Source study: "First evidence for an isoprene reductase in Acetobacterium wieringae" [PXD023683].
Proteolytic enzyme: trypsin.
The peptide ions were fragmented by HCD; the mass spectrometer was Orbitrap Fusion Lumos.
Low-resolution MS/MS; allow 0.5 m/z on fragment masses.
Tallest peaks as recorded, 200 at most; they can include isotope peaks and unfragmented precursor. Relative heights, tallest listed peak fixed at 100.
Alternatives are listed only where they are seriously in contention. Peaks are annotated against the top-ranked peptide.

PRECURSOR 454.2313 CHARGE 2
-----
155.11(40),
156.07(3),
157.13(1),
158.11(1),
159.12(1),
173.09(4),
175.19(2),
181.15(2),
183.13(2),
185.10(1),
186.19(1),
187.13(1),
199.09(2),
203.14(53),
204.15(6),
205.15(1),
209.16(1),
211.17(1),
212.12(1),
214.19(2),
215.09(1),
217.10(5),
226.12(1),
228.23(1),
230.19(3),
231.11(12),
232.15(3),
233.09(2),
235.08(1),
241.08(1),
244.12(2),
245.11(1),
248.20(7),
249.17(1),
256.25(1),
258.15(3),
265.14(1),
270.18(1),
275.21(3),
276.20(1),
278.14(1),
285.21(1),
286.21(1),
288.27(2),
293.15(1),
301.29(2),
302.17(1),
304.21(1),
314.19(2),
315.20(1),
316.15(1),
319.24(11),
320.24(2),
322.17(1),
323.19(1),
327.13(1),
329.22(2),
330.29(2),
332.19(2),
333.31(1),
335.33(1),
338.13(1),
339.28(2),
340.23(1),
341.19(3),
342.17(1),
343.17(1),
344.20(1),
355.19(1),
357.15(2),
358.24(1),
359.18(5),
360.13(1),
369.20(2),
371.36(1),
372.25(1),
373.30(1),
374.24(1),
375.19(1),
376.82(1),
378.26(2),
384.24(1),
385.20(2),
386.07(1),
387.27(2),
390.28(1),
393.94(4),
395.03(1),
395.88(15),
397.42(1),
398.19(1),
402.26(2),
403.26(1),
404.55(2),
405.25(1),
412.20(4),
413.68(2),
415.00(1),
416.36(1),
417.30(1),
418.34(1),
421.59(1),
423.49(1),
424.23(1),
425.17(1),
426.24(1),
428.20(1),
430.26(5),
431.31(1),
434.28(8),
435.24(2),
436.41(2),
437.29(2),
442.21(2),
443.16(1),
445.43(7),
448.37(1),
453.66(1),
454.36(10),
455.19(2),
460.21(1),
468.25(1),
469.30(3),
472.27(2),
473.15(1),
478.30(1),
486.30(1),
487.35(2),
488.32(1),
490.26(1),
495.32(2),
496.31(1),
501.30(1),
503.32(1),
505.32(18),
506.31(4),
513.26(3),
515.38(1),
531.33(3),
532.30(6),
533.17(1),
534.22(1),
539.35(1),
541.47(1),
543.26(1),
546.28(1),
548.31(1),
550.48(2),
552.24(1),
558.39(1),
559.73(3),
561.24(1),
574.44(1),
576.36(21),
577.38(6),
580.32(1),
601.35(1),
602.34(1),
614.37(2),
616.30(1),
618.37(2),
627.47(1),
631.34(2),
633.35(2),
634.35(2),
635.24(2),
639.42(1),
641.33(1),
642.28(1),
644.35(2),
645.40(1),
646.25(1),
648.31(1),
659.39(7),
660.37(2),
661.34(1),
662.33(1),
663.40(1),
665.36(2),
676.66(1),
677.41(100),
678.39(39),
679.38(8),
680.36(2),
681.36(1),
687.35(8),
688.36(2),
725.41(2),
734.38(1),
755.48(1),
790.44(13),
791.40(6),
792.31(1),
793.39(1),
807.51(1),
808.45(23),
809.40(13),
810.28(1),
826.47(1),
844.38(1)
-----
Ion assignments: 248.20 y2 +TK, 319.24 y3 +A, 434.28 y4 +D, 505.32 y5 +A, 576.36 y6 +A, 677.41 y7 +T, 808.45 y8 +M, 231.11 b2 +VM, 332.19 b3 +T, 230.19 y2-H2O, 659.39 y7-H2O, 790.44 y8-H2O, 395.88 y8-H2O++, 314.19 b3-H2O, 385.20 b4-H2O, 203.14 a2, 435.24 y4 M+1, 506.31 y5 M+1, 577.38 y6 M+1, 678.39 y7 M+1, 809.40 y8 M+1
Match: VMTAADATK
Conf.: 0.99
Modifications: none
Elemental formula: C37H66N10O14S
Matched intensity: 52%
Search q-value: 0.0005
Measured neutral mass: 906.448 Da